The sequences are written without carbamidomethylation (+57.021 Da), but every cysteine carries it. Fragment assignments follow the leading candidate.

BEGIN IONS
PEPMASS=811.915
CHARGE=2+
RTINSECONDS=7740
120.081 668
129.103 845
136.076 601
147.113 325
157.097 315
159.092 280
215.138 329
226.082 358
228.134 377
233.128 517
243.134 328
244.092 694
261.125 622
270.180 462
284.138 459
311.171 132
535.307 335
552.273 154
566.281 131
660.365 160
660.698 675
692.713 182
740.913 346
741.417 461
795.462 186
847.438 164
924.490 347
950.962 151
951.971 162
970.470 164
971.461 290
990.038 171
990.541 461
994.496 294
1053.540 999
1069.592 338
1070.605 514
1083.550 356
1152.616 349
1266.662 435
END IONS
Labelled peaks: Imm-F = 120.081; y1-18 = 129.103; y1 = 147.113; b2-18 = 226.082; b2 = 244.092; y5 = 535.307; b5-18 = 552.273; y7 = 795.462; y8 = 924.490; y9 = 1053.540; y10 = 1152.616; y11 = 1266.662
Putative peptide: ENINVEEIFSSITK [confident]
Mods: none; Share of listed intensity explained: 38%; Source protein: Ras-related protein Rab-35 (NEMVEDRAFT_v1g182353, A7RV85); Position in protein: 153-166; Protein's organism: Nematostella vectensis; Measured neutral mass: 1621.815 Da; Order taken from the database: E1-N2, I8-F9, S10-T13

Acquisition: Sample from Nematostella vectensis. The protein sample was treated with trypsin for digestion. Spectra were acquired by HCD fragmentation; the instrument was Q Exactive.